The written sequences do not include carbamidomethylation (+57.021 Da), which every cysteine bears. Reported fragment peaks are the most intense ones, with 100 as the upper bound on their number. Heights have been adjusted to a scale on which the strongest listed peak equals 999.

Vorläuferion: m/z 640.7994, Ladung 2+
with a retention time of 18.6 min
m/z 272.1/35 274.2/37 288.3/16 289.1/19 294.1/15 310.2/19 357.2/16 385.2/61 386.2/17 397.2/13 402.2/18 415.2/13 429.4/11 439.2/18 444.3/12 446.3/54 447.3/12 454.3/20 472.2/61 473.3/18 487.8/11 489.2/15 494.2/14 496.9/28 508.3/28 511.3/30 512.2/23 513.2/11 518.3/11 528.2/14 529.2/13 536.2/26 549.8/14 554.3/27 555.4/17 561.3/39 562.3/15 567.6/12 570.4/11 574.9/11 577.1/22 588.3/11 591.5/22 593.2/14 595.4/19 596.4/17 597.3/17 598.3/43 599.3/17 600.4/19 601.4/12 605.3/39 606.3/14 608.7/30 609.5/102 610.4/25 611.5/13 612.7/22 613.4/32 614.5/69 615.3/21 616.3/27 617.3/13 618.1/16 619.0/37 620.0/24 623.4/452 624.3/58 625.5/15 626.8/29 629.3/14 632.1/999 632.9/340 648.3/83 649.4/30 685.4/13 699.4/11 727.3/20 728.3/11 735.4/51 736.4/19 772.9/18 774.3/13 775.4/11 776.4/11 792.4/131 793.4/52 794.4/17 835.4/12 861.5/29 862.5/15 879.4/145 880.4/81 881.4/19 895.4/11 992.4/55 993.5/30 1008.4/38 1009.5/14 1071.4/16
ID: QCLSGSSDGTIR
Estimated confidence: 0.99
Modified residues: only the fixed ones
Backbone bonds with an ion: 7 of 11
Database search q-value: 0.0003
Neutral mass: 1279.584 Da
Cleavage: one end was not made by the enzyme
What each peak is: 272.1 b2-NH3, 385.2 b3-NH3, 386.2 b3-NH3 13C, 446.3 y4, 447.3 y4 13C, 472.2 b4-NH3, 473.3 b4-NH3 13C, 496.9 y10²⁺, 561.3 y5, 562.3 y5 13C, 605.3 a6, 616.3 b6-NH3, 617.3 b6-NH3 13C, 632.1 precursor-H2O²⁺, 648.3 y6, 649.4 y6 13C, 735.4 y7, 736.4 y7 13C, 792.4 y8, 793.4 y8 13C, 861.5 y9-H2O, 862.5 y9-H2O 13C, 879.4 y9, 880.4 y9 13C, 992.4 y10

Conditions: Recorded for this sample: run type: standard; material: synthetic tryptic peptide pool. MS/MS on Orbitrap Fusion ETD, fragmentation by CID. Fragment tolerance: 0.5 m/z. Origin: chemical peptide synthesis.